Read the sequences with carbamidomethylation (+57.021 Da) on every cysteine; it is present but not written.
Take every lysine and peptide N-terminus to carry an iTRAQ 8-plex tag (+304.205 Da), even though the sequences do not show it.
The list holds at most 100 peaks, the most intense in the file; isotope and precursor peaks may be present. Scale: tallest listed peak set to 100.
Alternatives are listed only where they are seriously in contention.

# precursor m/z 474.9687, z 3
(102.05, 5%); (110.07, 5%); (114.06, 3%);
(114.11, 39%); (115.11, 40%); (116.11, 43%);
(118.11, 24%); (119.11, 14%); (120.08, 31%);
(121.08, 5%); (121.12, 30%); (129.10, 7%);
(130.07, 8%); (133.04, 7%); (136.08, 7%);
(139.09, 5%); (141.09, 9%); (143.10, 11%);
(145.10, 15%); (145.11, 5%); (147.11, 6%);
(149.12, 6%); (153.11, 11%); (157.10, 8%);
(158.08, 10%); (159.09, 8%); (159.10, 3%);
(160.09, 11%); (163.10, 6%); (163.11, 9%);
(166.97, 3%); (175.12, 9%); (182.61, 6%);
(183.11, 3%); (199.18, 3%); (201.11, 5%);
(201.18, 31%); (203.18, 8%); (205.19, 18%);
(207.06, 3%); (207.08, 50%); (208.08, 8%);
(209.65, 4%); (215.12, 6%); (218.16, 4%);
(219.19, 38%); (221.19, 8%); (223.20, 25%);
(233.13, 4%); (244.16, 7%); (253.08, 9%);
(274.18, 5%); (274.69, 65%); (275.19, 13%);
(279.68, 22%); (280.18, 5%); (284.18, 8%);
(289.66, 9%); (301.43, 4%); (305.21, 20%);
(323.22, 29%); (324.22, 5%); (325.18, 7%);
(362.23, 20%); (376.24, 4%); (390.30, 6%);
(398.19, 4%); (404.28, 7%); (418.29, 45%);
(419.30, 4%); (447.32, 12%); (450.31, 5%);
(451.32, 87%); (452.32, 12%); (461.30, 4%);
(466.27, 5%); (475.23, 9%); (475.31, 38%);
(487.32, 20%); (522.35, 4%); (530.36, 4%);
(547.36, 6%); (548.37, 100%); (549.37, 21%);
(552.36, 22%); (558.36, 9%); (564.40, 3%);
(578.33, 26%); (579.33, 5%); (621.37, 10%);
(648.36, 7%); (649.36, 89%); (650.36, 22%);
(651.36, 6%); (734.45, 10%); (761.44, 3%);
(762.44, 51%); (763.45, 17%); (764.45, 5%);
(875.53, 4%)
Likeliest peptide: LCALLPK
Chance of being right: 0.99
Not ruled out: nothing close
PTMs: only the fixed ones | Elemental formula: C51[13C]14H115N15[15N]2O15S | Theoretical neutral mass: 1421.8890 Da | Precursor mass error: -3.3 ppm | Intensity explained: 52% | Backbone bonds with an ion: 6 of 6 | Precursor neutral mass: 1421.884 Da
Identified fragments: 548.37 (y2), 649.36 (b3), 451.32 (y1), 274.69 (y2++), 762.44 (b4), 418.29 (b1), 116.11 (reporter ion), 115.11 (reporter ion), 114.11 (reporter ion), 121.12 (reporter ion), 578.33 (b2), 118.11 (reporter ion), 650.36 (b3 M+1), 549.37 (y2 M+1), 305.21 (whole tag), 763.45 (b4 M+1), 119.11 (reporter ion), 275.19 (y2++ M+1), 452.32 (y1 M+1), 621.37 (a3), 734.45 (a4), 133.04 (imm(C(cam))), 390.30 (a1), 579.33 (b2 M+1), 875.53 (b5), 419.30 (b1 M+1), 530.36 (y2-H2O)

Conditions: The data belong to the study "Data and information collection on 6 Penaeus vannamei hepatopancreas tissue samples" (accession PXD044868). The sample was obtained from Penaeus vannamei. Sample details: material: hepatopancreas; treatment: white spot syndrome virus infection; time: 12 h post infection. Proteins were digested with trypsin. Data were collected on Q Exactive HF.